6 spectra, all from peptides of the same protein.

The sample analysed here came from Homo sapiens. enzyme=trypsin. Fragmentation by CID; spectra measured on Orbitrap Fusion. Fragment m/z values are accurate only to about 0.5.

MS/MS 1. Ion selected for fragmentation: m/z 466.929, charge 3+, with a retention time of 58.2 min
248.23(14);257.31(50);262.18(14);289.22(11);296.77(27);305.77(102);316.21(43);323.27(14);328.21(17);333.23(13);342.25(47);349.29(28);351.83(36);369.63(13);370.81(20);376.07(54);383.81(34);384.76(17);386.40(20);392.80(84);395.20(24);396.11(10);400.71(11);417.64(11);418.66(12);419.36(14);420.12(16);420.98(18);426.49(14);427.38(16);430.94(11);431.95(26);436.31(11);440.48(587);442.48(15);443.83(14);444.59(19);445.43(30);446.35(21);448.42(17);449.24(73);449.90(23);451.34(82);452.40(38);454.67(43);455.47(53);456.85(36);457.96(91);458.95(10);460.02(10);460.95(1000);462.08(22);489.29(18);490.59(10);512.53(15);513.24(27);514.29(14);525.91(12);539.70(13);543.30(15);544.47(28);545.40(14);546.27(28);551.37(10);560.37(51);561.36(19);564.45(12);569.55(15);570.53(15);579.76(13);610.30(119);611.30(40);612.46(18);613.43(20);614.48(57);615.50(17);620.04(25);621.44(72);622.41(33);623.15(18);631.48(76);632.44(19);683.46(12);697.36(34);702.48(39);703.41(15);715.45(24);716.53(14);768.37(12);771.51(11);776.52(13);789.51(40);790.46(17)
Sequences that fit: {"(+304.21)-LAAAASPHSGGR": "almost certain"}
Identified fragments:
305.77 → y6++
349.29 → y7++
460.95 → precursor-H2O+++
513.24 → y5
560.37 → b3
561.36 → b3 M+1
610.30 → y6
611.30 → y6 M+1
631.48 → b4
632.44 → b4 M+1
697.36 → y7
702.48 → b5
703.41 → b5 M+1
789.51 → b6
790.46 → b6 M+1

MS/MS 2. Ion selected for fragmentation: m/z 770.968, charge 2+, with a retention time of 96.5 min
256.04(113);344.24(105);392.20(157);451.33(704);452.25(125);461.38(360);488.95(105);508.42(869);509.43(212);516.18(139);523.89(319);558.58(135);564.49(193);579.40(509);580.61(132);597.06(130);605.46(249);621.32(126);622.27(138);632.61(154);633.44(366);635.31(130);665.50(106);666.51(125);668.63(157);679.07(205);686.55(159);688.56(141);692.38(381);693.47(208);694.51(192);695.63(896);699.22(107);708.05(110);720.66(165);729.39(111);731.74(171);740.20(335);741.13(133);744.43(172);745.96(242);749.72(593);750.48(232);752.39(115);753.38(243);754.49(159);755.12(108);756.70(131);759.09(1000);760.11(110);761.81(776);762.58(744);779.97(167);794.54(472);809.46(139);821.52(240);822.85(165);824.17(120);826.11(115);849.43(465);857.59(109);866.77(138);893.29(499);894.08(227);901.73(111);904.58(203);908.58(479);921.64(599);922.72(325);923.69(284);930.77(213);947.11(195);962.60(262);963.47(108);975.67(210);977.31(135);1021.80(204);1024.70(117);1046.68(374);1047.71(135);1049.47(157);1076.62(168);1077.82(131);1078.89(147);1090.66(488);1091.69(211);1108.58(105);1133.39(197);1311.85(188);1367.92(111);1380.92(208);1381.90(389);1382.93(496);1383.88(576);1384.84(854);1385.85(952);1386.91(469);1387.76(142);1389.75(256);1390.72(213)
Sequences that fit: {"(+304.21)-SQLSELQK(+304.21)": "highly likely"}
Identified fragments:
392.20 → b1
451.33 → y1
452.25 → y1 M+1
579.40 → y2
605.46 → a3
633.44 → b3
692.38 → y3
693.47 → y3 M+1
761.81 → precursor-H2O++
821.52 → y4
849.43 → b5
908.58 → y5
962.60 → b6
963.47 → b6 M+1
1090.66 → b7
1091.69 → b7 M+1

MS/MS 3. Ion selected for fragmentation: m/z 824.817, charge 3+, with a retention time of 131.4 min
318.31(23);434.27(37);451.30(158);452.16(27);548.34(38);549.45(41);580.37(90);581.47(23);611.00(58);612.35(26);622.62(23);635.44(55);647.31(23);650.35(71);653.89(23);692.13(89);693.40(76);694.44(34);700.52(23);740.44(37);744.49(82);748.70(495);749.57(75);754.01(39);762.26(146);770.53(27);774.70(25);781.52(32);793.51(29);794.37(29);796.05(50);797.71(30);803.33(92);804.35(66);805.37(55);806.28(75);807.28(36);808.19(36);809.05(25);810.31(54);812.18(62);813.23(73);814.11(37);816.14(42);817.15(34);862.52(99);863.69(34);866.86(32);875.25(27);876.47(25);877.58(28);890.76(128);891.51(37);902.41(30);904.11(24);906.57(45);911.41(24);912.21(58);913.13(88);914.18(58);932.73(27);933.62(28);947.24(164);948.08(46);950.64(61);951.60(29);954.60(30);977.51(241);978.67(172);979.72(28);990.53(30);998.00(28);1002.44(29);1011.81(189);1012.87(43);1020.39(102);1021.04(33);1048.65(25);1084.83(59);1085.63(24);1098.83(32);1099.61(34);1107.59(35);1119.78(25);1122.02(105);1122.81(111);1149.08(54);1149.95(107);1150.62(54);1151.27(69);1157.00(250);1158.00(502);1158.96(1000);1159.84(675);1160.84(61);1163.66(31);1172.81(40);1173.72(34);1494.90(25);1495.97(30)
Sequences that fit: {"(+304.21)-ESEVLDLK(+304.21)EQLEK(+304.21)": "almost certain"}
Identified fragments:
451.30 → y1
452.16 → y1 M+1
580.37 → y2
581.47 → y2 M+1
650.35 → b3
692.13 → y6++
693.40 → y3
694.44 → y3 M+1
748.70 → y7++
762.26 → b8++
862.52 → b5 or y9++
890.76 → b10++
912.21 → y10++
947.24 → b11++
950.64 → y5
951.60 → y5 M+1
977.51 → b6
978.67 → b6 M+1
1011.81 → b12++
1020.39 → y12++
1495.97 → y7

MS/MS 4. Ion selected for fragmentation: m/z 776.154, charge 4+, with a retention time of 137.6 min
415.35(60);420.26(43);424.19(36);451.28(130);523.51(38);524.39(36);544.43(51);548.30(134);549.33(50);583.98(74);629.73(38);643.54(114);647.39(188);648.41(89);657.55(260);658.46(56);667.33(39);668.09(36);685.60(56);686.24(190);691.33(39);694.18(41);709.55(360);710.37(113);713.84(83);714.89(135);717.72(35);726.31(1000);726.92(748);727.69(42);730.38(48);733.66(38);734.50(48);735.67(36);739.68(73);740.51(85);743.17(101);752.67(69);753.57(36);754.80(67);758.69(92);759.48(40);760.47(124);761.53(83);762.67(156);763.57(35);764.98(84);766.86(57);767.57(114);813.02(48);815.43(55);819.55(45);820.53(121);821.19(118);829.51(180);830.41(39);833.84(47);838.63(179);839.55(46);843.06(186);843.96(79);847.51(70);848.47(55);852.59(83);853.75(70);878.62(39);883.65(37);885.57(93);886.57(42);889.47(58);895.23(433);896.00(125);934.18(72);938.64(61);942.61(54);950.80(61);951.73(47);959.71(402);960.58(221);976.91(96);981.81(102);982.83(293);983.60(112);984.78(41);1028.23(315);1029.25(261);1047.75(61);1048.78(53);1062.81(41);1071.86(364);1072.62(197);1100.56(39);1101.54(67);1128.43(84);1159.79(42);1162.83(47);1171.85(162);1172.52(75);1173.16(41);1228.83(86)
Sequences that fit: {"(+304.21)-DQVLSLSHEIEEC(+57.02)RSELEVLQQR": "almost certain"}
Identified fragments:
420.26 → b1
544.43 → y4
548.30 → b2
549.33 → b2 M+1
643.54 → y5
647.39 → b3
648.41 → b3 M+1
657.55 → b9++
709.55 → y11++
713.84 → b10++
714.89 → y17+++
760.47 → b4
820.53 → b18+++
829.51 → b5-H2O or y13-H2O++
838.63 → y13++
843.06 → b12++
847.51 → b5
885.57 → y7
886.57 → y7 M+1
895.23 → y14++
942.61 → b6-H2O
959.71 → y15++
1028.23 → y16++
1047.75 → b7
1071.86 → y17++
1101.54 → y9
1128.43 → y18++
1171.85 → y19++

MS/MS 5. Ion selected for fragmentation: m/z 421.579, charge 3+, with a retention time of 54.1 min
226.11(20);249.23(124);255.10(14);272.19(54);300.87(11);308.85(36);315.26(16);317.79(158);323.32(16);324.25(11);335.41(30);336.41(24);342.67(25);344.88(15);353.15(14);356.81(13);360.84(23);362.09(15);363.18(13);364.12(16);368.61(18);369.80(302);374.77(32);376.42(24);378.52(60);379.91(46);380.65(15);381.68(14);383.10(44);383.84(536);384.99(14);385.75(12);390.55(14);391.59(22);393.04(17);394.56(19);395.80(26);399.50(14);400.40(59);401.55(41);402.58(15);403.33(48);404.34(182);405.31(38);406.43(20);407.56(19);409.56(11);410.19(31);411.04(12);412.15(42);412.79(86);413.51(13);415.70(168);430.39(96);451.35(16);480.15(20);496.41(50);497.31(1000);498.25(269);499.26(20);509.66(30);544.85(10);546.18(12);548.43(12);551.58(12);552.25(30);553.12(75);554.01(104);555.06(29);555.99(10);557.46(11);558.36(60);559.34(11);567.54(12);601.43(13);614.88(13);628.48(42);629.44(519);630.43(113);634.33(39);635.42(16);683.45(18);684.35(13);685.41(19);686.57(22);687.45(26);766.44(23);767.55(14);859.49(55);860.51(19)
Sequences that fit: {"(+304.21)-VPGAHPQPR": "almost certain"}
Identified fragments:
249.23 → y4++
272.19 → y2
317.79 → y5++
383.84 → b5++
400.40 → y3
404.34 → b1
405.31 → b1 M+1
415.70 → precursor-H2O+++
430.39 → y8++
496.41 → b7++
497.31 → y4
498.25 → y4 M+1
558.36 → b3
559.34 → b3 M+1
629.44 → b4
630.43 → b4 M+1
634.33 → y5
635.42 → y5 M+1
766.44 → b5
767.55 → b5 M+1
859.49 → y8
860.51 → y8 M+1

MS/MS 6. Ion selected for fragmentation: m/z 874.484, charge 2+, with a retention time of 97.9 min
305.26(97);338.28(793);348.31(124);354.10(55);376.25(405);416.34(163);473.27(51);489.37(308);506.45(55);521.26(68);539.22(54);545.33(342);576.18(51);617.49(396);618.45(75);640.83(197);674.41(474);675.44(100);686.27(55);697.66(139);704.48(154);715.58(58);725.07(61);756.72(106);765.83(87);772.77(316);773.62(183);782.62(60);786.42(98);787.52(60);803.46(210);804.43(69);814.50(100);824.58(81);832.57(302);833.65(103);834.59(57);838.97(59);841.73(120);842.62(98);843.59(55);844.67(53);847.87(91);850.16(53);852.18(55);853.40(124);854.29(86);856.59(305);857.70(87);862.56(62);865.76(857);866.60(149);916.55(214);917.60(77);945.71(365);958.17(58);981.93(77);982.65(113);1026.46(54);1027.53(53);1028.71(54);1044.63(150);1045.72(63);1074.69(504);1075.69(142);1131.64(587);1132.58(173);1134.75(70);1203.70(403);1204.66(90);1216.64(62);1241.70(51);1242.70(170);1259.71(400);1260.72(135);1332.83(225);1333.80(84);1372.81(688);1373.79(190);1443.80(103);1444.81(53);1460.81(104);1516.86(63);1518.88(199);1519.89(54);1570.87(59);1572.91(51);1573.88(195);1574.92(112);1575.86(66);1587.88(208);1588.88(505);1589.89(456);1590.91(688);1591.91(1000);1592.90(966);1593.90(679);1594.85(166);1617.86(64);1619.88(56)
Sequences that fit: {"(+304.21)-ALQSQLEEEQLR": "almost certain"}
Identified fragments:
348.31 → a1
376.25 → b1
416.34 → y3
489.37 → b2
545.33 → y4
617.49 → b3
618.45 → b3 M+1
674.41 → y5
675.44 → y5 M+1
704.48 → b4
786.42 → y6-NH3
787.52 → y6-NH3 M+1
803.46 → y6
804.43 → y6 M+1
814.50 → b5-H2O
832.57 → b5
833.65 → b5 M+1
865.76 → precursor-H2O++
916.55 → y7
917.60 → y7 M+1
945.71 → b6
1044.63 → y8
1045.72 → y8 M+1
1074.69 → b7
1075.69 → b7 M+1
1131.64 → y9
1132.58 → y9 M+1
1203.70 → b8
1204.66 → b8 M+1
1241.70 → y10-H2O
1242.70 → y10-NH3
1259.71 → y10
1260.72 → y10 M+1
1332.83 → b9
1333.80 → b9 M+1
1372.81 → y11
1373.79 → y11 M+1
1443.80 → b10-NH3
1444.81 → b10-NH3 M+1
1460.81 → b10
1573.88 → b11
1574.92 → b11 M+1

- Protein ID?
  Pericentrin (PCNT, O95613).